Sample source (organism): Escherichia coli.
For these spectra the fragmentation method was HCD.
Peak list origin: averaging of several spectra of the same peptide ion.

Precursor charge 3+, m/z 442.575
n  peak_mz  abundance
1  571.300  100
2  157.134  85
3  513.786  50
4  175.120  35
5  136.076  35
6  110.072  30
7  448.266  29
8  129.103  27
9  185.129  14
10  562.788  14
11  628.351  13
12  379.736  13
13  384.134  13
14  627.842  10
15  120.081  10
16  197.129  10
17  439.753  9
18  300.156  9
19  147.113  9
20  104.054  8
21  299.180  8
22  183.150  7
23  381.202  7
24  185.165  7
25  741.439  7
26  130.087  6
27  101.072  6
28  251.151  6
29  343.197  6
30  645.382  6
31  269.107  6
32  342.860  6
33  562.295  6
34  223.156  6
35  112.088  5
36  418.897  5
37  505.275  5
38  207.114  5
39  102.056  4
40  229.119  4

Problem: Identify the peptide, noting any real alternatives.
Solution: AIDMHISNLRR, probability 0.99

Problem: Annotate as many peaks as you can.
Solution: 175.12 (y_1), 645.38 (y_5), 379.74 (y_6²⁺), 448.27 (y_7²⁺), 513.79 (y_8²⁺), 342.86 (y_8³⁺), 571.30 (y_9²⁺), 381.20 (y_9³⁺), 627.84 (y_10²⁺), 418.90 (y_10³⁺), 185.13 (b_2), 300.16 (b_3), 628.35 (y_5-NH3), 741.44 (y_6-NH3), 439.75 (y_7-NH3²⁺), 505.28 (y_8-NH3²⁺), 562.30 (y_9-H2O²⁺), 562.79 (y_9-NH3²⁺), 157.13 (a_2), 223.16 (internal HI-CO), 229.12 (internal ID), 251.15 (internal HI), 269.11 (internal MH), 384.13 (internal DMH), 104.05 (Imm-M), 110.07 (Imm-H), 112.09 (Imm-R-NH3), 343.20 (y_8³⁺ 13C)